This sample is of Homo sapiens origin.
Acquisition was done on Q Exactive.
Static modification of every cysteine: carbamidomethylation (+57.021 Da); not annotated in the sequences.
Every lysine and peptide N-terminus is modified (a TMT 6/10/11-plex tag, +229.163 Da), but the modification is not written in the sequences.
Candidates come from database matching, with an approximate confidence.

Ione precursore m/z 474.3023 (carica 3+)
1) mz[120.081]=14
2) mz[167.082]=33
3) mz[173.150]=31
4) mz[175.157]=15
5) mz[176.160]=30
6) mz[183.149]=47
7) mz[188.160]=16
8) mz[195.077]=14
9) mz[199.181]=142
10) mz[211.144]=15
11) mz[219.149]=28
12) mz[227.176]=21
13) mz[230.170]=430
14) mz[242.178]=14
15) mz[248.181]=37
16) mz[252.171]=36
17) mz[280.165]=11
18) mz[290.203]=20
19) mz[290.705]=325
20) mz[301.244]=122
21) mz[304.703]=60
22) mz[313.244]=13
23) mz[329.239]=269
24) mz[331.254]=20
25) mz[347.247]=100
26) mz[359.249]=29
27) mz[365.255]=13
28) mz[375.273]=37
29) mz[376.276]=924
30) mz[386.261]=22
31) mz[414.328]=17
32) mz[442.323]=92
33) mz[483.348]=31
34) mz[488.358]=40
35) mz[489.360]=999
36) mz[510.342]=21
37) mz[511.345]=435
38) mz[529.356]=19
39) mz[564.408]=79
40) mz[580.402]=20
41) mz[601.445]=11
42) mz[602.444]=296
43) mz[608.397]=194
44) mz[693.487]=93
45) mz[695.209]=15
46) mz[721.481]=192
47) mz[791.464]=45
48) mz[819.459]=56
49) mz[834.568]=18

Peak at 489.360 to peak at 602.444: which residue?
The step is 113.084; leucine or isoleucine (L/I) has residue mass 113.084 and matches it.

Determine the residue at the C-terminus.
Lysine, written K.

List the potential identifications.
VLS(ph)PLIIK, probability 99%

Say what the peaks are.
PL-CO internal = 183.15, LI-CO internal = 199.18, PL internal = 211.14, LI internal = 227.18, cleaved tag = 230.17, a1 = 301.24, b1 = 329.24, y1-NH3 = 359.25, y1 = 376.28, a2 = 414.33, b2 = 442.32, y2 = 489.36, b3-H3PO4 = 511.35, y3 = 602.44, b4-H3PO4 = 608.40, b5-H3PO4 = 721.48, a5 = 791.46, b5 = 819.46, b6-H3PO4 = 834.57

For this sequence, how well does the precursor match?
Error -1.5 ppm vs. calculated m/z 474.3030.

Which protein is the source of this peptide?
E3 ubiquitin-protein ligase RNF169 (RNF169, Q8NCN4), residues 401 to 408.

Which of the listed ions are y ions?
y1, y2 and y3.

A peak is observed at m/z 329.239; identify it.
m/z 329.239 is labelled b1, which refers to the first residue (V), charge 1+.